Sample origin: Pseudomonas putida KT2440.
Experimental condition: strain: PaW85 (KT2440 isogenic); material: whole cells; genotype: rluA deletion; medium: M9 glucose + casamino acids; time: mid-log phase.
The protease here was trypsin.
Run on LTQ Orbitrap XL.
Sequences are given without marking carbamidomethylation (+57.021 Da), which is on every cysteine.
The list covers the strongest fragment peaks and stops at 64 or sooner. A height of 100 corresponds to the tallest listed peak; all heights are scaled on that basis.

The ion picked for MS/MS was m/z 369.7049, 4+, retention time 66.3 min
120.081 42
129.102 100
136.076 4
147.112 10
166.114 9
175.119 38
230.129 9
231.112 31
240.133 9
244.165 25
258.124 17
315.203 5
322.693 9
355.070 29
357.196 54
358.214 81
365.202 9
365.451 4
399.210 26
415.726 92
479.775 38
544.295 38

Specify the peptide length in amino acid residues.
Its length is 12 residues.

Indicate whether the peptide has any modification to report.
No, none.

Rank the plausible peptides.
QFIEKDAALERR - 99%

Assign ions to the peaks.
120.08,immonium F
166.11,y2(2+)
175.12,y1
258.12,b2-H2O
322.69,y5(2+)
358.21,y6(2+)
365.20,parent-H2O(4+)
365.45,parent-NH3(4+)
415.73,y7(2+)
479.78,y8(2+)
544.30,y9(2+)

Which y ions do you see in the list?
y1, y2, y5, y6, y7, y8 and y9.